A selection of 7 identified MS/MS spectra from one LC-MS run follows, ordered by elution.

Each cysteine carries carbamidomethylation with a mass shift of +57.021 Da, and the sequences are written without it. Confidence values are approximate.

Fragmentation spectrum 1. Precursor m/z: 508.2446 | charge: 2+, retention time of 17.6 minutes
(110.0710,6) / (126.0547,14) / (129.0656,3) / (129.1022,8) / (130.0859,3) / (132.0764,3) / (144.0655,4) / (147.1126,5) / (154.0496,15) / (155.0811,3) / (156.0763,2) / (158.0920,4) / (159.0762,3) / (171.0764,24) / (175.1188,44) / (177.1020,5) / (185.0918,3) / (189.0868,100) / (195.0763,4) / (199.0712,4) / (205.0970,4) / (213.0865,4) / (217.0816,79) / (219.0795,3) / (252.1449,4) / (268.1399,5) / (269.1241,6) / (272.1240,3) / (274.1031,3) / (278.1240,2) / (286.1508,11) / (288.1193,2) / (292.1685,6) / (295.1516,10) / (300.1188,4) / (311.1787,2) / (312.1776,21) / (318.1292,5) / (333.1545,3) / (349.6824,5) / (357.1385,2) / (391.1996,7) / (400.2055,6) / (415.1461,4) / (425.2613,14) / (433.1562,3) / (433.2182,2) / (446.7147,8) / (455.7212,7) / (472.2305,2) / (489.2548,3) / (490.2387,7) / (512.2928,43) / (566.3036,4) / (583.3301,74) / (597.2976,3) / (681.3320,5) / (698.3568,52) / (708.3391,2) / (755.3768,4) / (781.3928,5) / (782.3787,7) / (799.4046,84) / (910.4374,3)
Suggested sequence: SETDASLHR
How sure: 99%
Other contenders: -
Precursor mass error: +1.6 ppm | Species: Homo sapiens
Marked peaks: 110.07 = imm. H, 158.09 = y1-NH3, 159.08 = internal AS, 175.12 = y1, 189.09 = a2, 199.07 = b2-H2O, 217.08 = b2, 274.10 = internal DAS, 288.12 = internal TDA, 292.17 = y5^2+, 295.15 = y2-NH3, 300.12 = b3-H2O, 312.18 = y2, 318.13 = b3, 349.68 = y6^2+, 391.20 = y7-H2O^2+, 400.21 = y7^2+, 415.15 = b4-H2O, 425.26 = y3, 433.16 = b4, 455.72 = y8-H2O^2+, 512.29 = y4, 566.30 = y5-NH3, 583.33 = y5, 681.33 = y6-NH3, 698.36 = y6, 781.39 = y7-H2O, 782.38 = y7-NH3, 799.40 = y7, 910.44 = y8-H2O

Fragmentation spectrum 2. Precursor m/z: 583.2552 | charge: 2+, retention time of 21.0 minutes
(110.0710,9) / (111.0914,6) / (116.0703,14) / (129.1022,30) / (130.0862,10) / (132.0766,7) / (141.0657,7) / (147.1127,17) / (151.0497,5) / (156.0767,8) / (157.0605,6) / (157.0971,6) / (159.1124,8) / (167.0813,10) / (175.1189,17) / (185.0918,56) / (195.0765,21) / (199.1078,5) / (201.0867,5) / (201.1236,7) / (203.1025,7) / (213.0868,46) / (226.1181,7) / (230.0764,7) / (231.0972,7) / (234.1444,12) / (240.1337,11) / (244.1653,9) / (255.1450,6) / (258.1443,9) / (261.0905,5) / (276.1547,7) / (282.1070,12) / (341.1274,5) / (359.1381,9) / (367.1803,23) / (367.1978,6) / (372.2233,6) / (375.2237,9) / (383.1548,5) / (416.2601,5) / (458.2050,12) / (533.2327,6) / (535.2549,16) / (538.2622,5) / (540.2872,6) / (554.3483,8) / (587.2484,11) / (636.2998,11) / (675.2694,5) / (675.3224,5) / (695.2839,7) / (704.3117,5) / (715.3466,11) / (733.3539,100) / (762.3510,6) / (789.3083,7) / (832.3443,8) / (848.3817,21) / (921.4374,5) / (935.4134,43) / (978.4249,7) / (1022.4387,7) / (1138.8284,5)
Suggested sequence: [Acetyl]-TSSDPTCVEK
How sure: 99%
Other contenders: -
Precursor mass error: -0.9 ppm | Species: Homo sapiens
Marked peaks: 116.07 = a1, 129.10 = y1-H2O, 130.09 = y1-NH3, 147.11 = y1, 199.11 = internal PT, 203.10 = a2, 213.09 = b2-H2O, 231.10 = b2, 258.14 = y2-H2O, 276.15 = y2, 341.13 = internal PTC-H2O, 359.14 = internal PTC, 367.18 = y6^2+, 375.22 = y3, 458.21 = internal PTCV, 535.25 = y4, 587.25 = internal PTCVE, 636.30 = y5, 715.35 = y6-H2O, 733.35 = y6, 848.38 = y7, 935.41 = y8, 1022.44 = y9

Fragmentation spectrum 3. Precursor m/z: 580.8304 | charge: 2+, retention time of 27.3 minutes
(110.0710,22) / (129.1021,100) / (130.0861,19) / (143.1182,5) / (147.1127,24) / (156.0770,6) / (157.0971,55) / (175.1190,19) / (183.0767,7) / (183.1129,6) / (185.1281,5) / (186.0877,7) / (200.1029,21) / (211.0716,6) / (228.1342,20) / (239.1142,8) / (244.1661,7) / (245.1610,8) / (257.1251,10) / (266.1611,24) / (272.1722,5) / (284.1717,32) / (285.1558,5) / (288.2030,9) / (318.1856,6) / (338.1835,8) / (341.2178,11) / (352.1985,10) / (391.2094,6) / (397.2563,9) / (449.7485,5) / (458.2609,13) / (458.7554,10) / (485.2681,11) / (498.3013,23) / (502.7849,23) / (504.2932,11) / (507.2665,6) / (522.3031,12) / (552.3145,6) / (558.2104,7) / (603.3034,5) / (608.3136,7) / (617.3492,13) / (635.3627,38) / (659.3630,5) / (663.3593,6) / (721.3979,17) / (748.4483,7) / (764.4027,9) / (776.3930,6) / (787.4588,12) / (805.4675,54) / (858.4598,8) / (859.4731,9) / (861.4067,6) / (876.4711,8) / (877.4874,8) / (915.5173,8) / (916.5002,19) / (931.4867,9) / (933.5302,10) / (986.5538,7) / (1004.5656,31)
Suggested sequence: GVAQGLHTLHK
How sure: 99%
Other contenders: -
Precursor mass error: +0.0 ppm | Species: Homo sapiens
Marked peaks: 110.07 = imm. H, 129.10 = a2, 130.09 = y1-NH3, 147.11 = y1, 157.10 = b2, 186.09 = internal QG, 200.10 = internal AQ, 228.13 = b3, 239.11 = internal HT, 257.13 = internal AQG, 266.16 = y2-H2O, 284.17 = y2, 318.19 = y5^2+, 338.18 = b4-H2O, 352.20 = internal LHT, 397.26 = y3, 458.26 = y8-H2O^2+, 458.76 = y8-NH3^2+, 498.30 = y4, 502.78 = y9^2+, 552.31 = y10^2+, 617.35 = y5-H2O, 635.36 = y5, 663.36 = b7, 748.45 = y6, 764.40 = b8, 787.46 = y7-H2O, 805.47 = y7, 859.47 = b9-H2O, 877.49 = b9, 915.52 = y8-H2O, 916.50 = y8-NH3, 933.53 = y8, 986.55 = y9-H2O, 1004.57 = y9

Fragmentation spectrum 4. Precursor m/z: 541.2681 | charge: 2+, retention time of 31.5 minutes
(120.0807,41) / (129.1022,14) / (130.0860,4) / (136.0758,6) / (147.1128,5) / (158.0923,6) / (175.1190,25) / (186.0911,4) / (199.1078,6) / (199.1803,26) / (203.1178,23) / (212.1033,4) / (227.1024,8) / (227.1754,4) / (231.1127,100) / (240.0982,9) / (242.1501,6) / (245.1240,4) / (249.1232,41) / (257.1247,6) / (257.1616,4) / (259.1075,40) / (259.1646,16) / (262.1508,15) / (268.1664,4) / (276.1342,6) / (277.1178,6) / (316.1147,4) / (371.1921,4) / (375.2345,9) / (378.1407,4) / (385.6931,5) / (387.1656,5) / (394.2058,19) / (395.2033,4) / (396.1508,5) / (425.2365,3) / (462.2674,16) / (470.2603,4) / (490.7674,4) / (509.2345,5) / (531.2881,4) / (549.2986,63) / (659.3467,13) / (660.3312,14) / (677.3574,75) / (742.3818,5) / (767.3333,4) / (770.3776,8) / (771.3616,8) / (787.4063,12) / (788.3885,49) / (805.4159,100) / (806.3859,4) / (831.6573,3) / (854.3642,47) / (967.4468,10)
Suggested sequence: [Acetyl]-SFQQSSLSR
How sure: 99%
Other contenders: -
Precursor mass error: +1.5 ppm | Species: Homo sapiens
Marked peaks: 120.08 = imm. F, 158.09 = y1-NH3, 175.12 = y1, 245.12 = y2-NH3, 249.12 = a2, 257.12 = internal QQ, 259.11 = b2-H2O, 262.15 = y2, 276.13 = internal FQ, 277.12 = b2, 375.23 = y3, 387.17 = b3-H2O, 394.21 = y7-H2O^2+, 462.27 = y4, 531.29 = y5-H2O, 549.30 = y5, 659.35 = y6-H2O, 660.33 = y6-NH3, 677.36 = y6, 787.41 = y7-H2O, 788.39 = y7-NH3, 805.42 = y7

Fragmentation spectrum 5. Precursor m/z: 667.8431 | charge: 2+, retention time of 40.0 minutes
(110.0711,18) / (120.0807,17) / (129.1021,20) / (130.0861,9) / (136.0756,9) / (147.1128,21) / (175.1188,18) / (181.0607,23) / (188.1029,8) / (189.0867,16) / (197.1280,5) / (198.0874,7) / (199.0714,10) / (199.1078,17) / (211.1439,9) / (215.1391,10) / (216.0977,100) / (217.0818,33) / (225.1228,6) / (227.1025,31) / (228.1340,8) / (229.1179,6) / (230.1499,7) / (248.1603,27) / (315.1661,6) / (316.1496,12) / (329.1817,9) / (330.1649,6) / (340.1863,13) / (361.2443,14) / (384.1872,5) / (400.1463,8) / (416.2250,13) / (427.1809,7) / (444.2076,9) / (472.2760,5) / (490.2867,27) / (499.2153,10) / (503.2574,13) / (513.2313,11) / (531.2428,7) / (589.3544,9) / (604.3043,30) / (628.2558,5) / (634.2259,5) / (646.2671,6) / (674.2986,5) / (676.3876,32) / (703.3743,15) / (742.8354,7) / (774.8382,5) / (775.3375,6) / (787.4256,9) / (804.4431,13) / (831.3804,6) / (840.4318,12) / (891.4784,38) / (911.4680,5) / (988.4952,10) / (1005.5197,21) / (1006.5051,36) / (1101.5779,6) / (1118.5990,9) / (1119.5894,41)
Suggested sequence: SQLN[Deamidated]SQSVEITK
How sure: 98%
Other contenders: -
Precursor mass error: -0.7 ppm | Species: Homo sapiens
Marked peaks: 129.10 = y1-H2O, 130.09 = y1-NH3, 147.11 = y1, 188.10 = a2, 197.13 = internal IT-H2O, 198.09 = b2-H2O, 199.07 = b2-NH3, 215.14 = internal IT, 216.10 = b2, 229.12 = internal LN[Deamidated], 230.15 = y2-H2O, 248.16 = y2, 315.17 = internal QSV, 316.15 = internal LN[Deamidated]S, 329.18 = b3, 361.24 = y3, 427.18 = b4-NH3, 444.21 = b4, 472.28 = y4-H2O, 490.29 = y4, 513.23 = b5-H2O, 531.24 = b5, 589.35 = y5, 676.39 = y6, 787.43 = y7-NH3, 804.44 = y7, 891.48 = y8, 988.50 = y9-H2O, 1006.51 = y9, 1101.58 = y10-H2O, 1119.59 = y10

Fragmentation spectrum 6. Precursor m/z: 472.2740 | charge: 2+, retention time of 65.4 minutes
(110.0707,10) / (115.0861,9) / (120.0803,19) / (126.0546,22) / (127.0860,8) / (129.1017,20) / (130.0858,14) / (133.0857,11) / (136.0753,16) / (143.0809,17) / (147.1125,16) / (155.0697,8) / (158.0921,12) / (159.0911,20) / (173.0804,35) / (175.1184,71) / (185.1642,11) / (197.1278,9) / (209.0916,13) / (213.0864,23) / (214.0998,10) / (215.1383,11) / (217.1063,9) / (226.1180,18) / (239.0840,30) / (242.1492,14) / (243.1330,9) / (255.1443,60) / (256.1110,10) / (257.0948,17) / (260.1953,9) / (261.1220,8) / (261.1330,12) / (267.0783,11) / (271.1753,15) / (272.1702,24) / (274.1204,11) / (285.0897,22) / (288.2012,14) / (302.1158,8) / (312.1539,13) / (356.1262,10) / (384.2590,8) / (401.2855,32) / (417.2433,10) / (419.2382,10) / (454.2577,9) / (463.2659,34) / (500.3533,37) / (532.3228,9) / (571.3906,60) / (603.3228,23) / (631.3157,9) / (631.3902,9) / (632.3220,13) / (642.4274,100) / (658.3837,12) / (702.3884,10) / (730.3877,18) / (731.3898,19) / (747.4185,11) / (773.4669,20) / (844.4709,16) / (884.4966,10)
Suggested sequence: [Acetyl]-QMAAVLLR
How sure: 99%
Other contenders: -
Precursor mass error: +1.5 ppm | Species: Homo sapiens
Marked peaks: 143.08 = a1, 158.09 = y1-NH3, 175.12 = y1, 242.15 = internal AAV, 271.18 = y2-NH3, 274.12 = a2, 285.09 = b2-NH3, 288.20 = y2, 302.12 = b2, 356.13 = b3-NH3, 384.26 = y3-NH3, 401.29 = y3, 463.27 = precursor-H2O^2+, 500.35 = y4, 571.39 = y5, 642.43 = y6, 773.47 = y7

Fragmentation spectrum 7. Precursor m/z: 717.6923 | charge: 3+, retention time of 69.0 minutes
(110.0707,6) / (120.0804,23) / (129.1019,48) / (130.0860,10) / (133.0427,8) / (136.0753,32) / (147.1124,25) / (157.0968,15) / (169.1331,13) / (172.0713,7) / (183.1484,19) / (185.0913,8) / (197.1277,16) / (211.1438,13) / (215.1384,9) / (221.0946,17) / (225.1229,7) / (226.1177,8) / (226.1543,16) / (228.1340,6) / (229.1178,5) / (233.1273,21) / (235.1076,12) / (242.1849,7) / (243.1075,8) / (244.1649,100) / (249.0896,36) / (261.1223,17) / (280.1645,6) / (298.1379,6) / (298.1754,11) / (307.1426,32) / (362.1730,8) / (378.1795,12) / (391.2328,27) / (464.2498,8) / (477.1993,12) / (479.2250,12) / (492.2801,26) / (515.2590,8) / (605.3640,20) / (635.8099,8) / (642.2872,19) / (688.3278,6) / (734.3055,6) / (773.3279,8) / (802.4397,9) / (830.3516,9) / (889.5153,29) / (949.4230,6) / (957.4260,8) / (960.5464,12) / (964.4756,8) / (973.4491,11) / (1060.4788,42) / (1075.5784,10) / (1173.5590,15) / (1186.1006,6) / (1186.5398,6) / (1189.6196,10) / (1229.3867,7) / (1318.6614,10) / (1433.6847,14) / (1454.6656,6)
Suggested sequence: M[Oxidation]TLDLKDENDAGNLITFPK
How sure: 99%
Other contenders: -
Precursor mass error: -0.7 ppm | Species: Homo sapiens
Marked peaks: 120.08 = imm. F, 129.10 = y1-H2O, 130.09 = y1-NH3, 147.11 = y1, 172.07 = internal GN, 185.09 = b2-CH4SO, 197.13 = internal TL-H2O, 215.14 = internal TL, 221.09 = a2, 226.15 = y2-H2O, 228.13 = internal NL, 229.12 = internal LD, 242.18 = internal LK, 243.11 = internal AGN, 244.16 = y2, 249.09 = b2, 298.18 = b3-CH4SO, 362.17 = b3, 391.23 = y3, 477.20 = b4, 492.28 = y4, 605.36 = y5, 889.52 = y8, 960.55 = y9, 1075.58 = y10, 1189.62 = y11, 1318.66 = y12, 1433.68 = y13

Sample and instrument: Sample source (organism): Homo sapiens. Recorded for this sample: clinical group: histologically normal; time: adult; material: ovary; extract: SDS-PAGE gel protein fractionation; method: gel fractionation, LTQ Orbitrap Elite; fraction: 08. The enzyme used for digestion was trypsin. Peptides were fragmented with HCD.